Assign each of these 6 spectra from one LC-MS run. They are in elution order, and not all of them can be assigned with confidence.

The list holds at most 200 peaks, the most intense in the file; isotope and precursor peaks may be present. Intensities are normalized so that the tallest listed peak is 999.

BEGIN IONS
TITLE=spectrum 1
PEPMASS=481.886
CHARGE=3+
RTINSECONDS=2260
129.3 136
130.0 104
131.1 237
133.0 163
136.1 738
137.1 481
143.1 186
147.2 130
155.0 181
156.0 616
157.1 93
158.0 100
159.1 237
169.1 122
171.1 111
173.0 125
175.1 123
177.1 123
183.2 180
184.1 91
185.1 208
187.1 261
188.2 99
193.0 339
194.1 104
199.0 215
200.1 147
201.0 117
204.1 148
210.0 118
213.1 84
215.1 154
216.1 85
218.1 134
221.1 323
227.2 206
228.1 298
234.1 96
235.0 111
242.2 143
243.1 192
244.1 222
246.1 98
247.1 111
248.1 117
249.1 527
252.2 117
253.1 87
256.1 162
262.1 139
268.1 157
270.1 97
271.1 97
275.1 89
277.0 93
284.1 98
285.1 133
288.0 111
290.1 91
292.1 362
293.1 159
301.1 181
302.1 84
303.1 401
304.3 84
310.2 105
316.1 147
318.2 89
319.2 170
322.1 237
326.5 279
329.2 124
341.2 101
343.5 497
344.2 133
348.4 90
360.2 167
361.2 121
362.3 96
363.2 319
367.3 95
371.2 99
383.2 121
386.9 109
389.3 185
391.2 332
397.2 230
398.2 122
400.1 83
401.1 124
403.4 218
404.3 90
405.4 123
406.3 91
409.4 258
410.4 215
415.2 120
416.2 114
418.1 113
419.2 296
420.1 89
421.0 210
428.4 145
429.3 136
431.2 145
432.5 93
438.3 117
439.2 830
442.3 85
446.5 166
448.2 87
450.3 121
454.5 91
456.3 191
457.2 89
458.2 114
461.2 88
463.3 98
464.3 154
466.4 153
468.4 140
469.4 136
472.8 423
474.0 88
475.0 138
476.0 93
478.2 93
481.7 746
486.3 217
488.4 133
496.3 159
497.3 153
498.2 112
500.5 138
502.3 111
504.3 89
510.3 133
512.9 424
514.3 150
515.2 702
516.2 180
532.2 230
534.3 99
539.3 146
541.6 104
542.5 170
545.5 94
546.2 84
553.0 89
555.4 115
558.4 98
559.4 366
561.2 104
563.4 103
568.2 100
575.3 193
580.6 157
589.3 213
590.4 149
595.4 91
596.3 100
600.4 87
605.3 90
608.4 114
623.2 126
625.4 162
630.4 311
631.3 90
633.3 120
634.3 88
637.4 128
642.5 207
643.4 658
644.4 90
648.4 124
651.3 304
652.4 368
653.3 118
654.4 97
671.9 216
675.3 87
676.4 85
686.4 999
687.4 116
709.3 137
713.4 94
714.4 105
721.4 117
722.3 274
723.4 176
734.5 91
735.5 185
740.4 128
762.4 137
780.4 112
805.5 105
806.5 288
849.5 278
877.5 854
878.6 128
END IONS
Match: TGC[Carbamidomethyl]TFPEK[Label:13C(6)15N(2)]PDFH
Confidence in the match: firm, 99%
Mods: carbamidomethylation on C3 and a heavy SILAC label on K8 | Molecular formula: C58[13C]6H90N14[15N]2O20S
Matched peaks: y7+ = 877.5, y7++ = 439.2, y4+ = 515.2, y10++ = 643.4, y1+ = 156.0, y8++ = 512.9, y2+ = 303.1, y6++ = 391.2, y5+ = 651.3, a2+ = 131.1, b2+ = 159.1, y4+ 13C = 516.2, y7+ 13C = 878.6, y6+ = 780.4

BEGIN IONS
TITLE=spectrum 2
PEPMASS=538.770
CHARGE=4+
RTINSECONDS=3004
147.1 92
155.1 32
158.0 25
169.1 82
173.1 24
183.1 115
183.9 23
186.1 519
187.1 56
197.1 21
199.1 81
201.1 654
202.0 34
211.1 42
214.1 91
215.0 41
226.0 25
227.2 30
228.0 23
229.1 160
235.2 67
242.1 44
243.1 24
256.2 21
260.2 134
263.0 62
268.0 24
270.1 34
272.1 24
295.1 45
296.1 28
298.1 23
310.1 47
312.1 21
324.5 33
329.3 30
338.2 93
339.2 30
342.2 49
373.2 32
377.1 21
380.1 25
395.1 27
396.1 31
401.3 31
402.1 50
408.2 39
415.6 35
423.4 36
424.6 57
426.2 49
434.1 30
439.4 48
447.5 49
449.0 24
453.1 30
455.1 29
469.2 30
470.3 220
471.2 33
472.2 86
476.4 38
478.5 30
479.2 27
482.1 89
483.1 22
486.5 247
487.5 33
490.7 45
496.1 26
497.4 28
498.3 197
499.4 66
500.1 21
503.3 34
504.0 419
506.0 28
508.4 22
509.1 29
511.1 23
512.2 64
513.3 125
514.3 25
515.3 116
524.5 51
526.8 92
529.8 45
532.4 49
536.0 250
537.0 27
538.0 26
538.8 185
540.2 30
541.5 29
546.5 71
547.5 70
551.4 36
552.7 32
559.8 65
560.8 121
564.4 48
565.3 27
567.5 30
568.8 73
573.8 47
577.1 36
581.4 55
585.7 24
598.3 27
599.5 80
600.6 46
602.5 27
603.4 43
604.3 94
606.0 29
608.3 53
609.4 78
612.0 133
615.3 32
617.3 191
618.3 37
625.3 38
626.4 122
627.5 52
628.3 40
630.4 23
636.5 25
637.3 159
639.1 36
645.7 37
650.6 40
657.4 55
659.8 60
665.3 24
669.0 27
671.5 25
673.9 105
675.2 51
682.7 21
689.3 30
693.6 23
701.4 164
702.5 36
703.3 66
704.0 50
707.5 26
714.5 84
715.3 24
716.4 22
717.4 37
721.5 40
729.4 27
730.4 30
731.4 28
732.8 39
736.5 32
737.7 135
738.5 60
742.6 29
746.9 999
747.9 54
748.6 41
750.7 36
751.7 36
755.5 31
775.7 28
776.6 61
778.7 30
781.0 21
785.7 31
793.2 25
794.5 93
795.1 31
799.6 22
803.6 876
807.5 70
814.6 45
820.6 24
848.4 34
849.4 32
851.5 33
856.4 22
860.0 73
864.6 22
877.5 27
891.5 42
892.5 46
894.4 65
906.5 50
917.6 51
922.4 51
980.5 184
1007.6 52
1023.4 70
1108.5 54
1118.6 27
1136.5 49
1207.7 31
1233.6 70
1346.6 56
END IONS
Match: NVDM[Oxidation]LSELVQEYDEPILK with an M+1 precursor
Confidence in the match: firm, 99%
Mods: oxidation on M4 | Molecular formula: C94H151N21O34S
Matched peaks: a2+ = 186.1, y8++ = 504.0, y4+ = 470.3, y10++ = 617.3, y2+ = 260.2, y11++ = 673.9, y1+ = 147.1, b2+ = 214.1, y6+ = 714.5, y10+ = 1233.6, y4+ 13C = 471.2, y3+ = 373.2, y7+ = 877.5, y6+ 13C = 715.3

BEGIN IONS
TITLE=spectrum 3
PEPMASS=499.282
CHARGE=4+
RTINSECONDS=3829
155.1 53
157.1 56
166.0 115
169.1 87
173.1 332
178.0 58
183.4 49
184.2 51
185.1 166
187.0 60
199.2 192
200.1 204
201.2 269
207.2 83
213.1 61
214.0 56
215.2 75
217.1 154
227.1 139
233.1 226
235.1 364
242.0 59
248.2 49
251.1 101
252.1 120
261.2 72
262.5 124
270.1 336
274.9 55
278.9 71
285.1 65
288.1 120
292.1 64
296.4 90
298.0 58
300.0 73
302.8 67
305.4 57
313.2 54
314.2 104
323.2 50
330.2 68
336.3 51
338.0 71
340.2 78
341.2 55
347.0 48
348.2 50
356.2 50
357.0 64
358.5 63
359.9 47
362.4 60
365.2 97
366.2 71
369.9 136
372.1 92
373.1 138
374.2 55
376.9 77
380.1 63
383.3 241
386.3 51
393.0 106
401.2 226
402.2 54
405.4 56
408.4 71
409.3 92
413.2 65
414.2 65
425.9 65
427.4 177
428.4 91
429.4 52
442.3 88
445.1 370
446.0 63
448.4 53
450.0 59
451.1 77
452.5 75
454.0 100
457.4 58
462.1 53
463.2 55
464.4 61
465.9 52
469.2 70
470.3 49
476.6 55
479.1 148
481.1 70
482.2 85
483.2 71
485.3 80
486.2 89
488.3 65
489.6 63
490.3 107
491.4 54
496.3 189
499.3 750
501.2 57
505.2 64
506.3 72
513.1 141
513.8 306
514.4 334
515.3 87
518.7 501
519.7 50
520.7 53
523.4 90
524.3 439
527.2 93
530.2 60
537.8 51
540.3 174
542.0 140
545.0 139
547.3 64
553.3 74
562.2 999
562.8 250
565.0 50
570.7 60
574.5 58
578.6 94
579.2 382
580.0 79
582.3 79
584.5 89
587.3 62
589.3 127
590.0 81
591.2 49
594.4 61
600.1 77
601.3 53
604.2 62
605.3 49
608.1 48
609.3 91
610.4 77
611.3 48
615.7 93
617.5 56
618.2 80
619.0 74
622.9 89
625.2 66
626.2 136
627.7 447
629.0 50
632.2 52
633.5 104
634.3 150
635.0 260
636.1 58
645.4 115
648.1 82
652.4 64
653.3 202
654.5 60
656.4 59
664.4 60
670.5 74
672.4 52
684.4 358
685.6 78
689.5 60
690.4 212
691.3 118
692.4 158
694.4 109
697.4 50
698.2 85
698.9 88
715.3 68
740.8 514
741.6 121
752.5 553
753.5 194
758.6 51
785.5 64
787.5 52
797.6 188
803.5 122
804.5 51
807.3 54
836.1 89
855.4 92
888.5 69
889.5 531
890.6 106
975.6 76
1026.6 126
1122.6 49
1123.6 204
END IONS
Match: LSSLIILMPHHVEPLER[Label:13C(6)15N(4)]
Confidence in the match: firm, 99%
Mods: a heavy SILAC label on R17 | Molecular formula: C84[13C]6H150N20[15N]4O24S
Matched peaks: y9++ = 562.2, y6+ = 752.5, y7+ = 889.5, y12++ = 740.8, y10++ or y16+++ = 627.7, y4+ = 524.3, y11++ = 684.4, b3-H2O+ = 270.1, b5+ = 514.4, a2+ = 173.1, y8++ = 513.8, b2+ = 201.2, b4-H2O+ = 383.3, b4+ = 401.2, y9+ = 1123.6, y5+ = 653.3, y6+ 13C = 753.5, b5-H2O+ = 496.3, y13++ = 797.6, y3+ = 427.4, y1+ = 185.1, y8+ = 1026.6, b3+ = 288.1, y7+ 13C = 890.6, y2+ = 314.2, y3-H2O+ = 409.3, b5+ 13C = 515.3, y5+ 13C = 654.5, b4+ 13C = 402.2

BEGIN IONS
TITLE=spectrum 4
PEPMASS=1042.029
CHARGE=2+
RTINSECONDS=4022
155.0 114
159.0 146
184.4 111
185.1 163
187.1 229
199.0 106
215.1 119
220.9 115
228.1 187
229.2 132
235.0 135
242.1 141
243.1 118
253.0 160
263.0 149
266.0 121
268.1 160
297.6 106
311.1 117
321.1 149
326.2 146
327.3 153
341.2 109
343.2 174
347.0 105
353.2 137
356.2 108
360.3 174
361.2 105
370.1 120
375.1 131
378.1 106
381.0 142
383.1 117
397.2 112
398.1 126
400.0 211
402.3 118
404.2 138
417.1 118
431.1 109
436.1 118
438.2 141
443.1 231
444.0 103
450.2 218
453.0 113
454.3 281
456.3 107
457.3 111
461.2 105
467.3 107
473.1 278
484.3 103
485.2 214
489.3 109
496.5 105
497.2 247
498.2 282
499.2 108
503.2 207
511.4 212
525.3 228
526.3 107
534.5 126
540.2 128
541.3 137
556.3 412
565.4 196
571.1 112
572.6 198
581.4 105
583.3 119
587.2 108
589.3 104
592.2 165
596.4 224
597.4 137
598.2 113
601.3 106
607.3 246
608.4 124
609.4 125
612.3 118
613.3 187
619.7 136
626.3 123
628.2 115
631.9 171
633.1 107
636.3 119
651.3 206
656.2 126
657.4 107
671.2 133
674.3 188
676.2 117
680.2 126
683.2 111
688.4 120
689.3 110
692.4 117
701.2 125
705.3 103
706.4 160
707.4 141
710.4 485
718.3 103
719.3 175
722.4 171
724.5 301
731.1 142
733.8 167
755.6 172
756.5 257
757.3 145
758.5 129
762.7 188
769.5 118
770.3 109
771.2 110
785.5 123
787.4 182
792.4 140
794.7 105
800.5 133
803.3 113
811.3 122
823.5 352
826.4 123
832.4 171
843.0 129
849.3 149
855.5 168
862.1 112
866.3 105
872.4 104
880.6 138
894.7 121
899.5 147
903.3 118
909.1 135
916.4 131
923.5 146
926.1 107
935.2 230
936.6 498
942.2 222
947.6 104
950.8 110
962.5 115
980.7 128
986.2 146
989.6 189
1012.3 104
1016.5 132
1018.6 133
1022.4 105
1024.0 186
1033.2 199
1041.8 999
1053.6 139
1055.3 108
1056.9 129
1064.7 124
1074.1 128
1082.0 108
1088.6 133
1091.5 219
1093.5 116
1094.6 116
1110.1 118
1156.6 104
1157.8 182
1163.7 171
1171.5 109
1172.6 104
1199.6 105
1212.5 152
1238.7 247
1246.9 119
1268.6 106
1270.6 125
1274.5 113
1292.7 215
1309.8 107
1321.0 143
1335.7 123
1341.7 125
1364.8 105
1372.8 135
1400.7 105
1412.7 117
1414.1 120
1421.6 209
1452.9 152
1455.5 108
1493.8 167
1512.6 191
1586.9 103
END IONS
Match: TIQQC[Carbamidomethyl]C[Carbamidomethyl]ENILLNAAWLK[Label:13C(6)15N(2)]
Confidence in the match: firm, 98%
Mods: carbamidomethylation on C5, carbamidomethylation on C6 and a heavy SILAC label on K17 | Molecular formula: C84[13C]6H147N23[15N]2O27S2
Matched peaks: y8+ = 936.6, y6+ = 710.4, y7+ = 823.5, y3+ = 454.3, y15++ = 935.2, a2+ = 187.1, y4+ = 525.3, y5+ = 596.4, y11+ = 1292.7, precursor-H2O++ = 1033.2, b3+ = 343.2, y10+ = 1163.7, y2+ = 268.1, y12+ = 1452.9, imm W = 159.0, b3-NH3+ = 326.2, b2+ = 215.1, b7-NH3+ = 903.3, y6-H2O+ = 692.4, y4+ 13C = 526.3

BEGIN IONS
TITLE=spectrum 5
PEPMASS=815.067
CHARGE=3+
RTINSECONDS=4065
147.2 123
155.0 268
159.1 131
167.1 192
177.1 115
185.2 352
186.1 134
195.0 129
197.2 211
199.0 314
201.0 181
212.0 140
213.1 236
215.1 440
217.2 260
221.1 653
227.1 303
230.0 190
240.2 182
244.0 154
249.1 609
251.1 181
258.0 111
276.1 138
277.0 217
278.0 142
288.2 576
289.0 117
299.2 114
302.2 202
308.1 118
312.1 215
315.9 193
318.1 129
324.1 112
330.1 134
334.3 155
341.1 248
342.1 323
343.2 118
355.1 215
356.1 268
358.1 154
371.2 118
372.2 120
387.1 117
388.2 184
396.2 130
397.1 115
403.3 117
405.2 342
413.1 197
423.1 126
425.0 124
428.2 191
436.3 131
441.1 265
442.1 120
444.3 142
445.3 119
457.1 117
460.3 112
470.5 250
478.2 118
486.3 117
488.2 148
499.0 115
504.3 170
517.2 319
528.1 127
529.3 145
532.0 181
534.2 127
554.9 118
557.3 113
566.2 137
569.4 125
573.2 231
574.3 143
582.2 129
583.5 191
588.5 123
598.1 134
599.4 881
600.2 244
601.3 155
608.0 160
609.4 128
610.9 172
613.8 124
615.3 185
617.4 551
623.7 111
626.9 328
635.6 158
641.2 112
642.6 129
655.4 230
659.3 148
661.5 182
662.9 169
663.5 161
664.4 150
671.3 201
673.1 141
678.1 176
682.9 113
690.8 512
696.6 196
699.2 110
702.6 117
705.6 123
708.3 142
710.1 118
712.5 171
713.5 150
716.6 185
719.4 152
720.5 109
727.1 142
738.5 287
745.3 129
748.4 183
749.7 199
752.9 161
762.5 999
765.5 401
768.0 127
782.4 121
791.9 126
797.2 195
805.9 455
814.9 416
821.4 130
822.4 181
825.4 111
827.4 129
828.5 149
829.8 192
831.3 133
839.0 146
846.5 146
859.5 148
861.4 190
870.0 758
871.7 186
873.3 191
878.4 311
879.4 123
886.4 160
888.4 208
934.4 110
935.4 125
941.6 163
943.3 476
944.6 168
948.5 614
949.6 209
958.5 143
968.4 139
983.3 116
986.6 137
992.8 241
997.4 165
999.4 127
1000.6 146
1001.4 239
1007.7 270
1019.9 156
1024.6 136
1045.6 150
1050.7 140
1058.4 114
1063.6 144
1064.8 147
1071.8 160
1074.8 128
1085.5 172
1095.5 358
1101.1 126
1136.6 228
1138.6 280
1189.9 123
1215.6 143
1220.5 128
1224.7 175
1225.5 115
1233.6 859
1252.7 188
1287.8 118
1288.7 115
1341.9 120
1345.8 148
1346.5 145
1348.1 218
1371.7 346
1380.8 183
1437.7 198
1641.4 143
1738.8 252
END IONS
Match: EISEVFPDQFIHLGGDEVEFK[Label:13C(6)15N(2)]
Confidence in the match: fair, 80%
Matched peaks: y15++ = 870.0, b17-H2O++ = 948.5, y16++ = 943.3, a2+ = 215.1, y10+ = 1138.6, y1+ = 155.0, y15+ = 1738.8, y9+ = 1001.4, y8+ = 888.4, y2+ = 302.2, b19++ = 1071.8, b9+ = 1045.6, y5+ = 659.3, b3+ = 330.1, y7+ = 831.3, y14++ = 821.4, y19++ = 1101.1

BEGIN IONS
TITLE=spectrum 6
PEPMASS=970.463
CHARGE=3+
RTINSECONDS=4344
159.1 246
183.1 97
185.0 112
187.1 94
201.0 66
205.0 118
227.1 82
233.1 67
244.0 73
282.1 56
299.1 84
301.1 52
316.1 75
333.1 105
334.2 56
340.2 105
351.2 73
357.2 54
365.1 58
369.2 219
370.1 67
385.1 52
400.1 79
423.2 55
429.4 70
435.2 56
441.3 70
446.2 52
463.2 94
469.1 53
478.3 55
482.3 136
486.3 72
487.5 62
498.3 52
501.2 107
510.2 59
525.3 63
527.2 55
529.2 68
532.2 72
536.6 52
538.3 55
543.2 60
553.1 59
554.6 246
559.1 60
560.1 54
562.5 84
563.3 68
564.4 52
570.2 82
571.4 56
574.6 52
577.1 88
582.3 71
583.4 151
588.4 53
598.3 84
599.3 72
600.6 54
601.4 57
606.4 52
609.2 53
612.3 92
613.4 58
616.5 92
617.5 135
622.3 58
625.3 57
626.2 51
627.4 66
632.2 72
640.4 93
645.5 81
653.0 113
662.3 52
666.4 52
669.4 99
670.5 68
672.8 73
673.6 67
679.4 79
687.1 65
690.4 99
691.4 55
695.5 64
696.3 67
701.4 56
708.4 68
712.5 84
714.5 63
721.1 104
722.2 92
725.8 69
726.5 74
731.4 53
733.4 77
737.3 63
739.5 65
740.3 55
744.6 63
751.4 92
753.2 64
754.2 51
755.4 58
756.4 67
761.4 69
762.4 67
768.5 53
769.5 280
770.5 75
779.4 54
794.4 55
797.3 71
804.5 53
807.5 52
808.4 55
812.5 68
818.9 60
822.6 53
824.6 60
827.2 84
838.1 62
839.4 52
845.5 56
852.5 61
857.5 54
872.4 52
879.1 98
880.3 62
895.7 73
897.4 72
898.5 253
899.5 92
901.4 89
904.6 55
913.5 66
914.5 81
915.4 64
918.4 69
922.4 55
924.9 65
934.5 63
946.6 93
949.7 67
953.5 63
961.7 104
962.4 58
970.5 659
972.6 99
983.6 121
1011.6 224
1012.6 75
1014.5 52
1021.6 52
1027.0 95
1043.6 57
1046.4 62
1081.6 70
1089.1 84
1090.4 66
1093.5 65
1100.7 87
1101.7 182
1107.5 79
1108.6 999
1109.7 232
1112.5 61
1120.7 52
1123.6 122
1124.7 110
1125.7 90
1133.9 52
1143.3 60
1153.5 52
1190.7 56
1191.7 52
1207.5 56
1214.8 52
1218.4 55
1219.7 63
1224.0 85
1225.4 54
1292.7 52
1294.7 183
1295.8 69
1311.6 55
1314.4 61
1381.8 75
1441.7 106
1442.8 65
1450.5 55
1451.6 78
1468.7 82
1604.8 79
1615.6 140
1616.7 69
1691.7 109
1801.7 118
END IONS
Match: FGEENIEVYHSYFWPLEWTIPSR[Label:13C(6)15N(4)]
Confidence in the match: firm, 99%
Mods: a heavy SILAC label on R23 | Molecular formula: C133[13C]6H187N27[15N]4O38
Matched peaks: y9+ = 1108.6, y6+ = 769.5, y7+ = 898.5, imm W = 159.1, y9+ 13C = 1109.7, y8+ = 1011.6, y3+ = 369.2, y10+ = 1294.7, y17-H2O++ = 1101.7, y5+ = 583.4, b13+ = 1615.6, y4+ = 482.3, b2+ = 205.0, b14+ = 1801.7, y1+ or y3++ = 185.0, y13+ = 1691.7, y11+ = 1441.7, b6+ = 690.4, b2-H2O+ = 187.1, b4+ = 463.2, y6-H2O+ = 751.4, y7+ 13C = 899.5, b14++ or b8-NH3+ = 901.4, b5+ = 577.1, y19++ = 1224.0, y11-H2O++ = 712.5, b12+ = 1468.7, y12+ = 1604.8, y6+ 13C = 770.5, y8+ 13C = 1012.6, b3-H2O+ = 316.1, y3-H2O+ = 351.2, y10+ 13C = 1295.8, b8+ = 918.4, b13+ 13C = 1616.7, y3+ 13C = 370.1, y11+ 13C = 1442.8, b13++ = 808.4, b6+ 13C = 691.4

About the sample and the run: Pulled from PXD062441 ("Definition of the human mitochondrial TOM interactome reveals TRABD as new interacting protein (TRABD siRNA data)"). Species of origin: Homo sapiens. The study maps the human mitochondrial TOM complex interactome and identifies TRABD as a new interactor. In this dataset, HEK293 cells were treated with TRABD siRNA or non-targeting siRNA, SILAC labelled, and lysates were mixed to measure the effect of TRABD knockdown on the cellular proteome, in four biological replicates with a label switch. The sample: strain: HEK293 Flp-In T-REx; material: whole cell lysate; medium: SILAC DMEM high glucose with 10% dialyzed FBS; time: 72 h after siRNA transfection; silac mix: TRABD siRNA versus non-targeting siRNA. Proteins were cut into peptides with trypsin. Fragmentation by HCD; spectra measured on Orbitrap Ascend. Fragment m/z values are accurate only to about 0.5.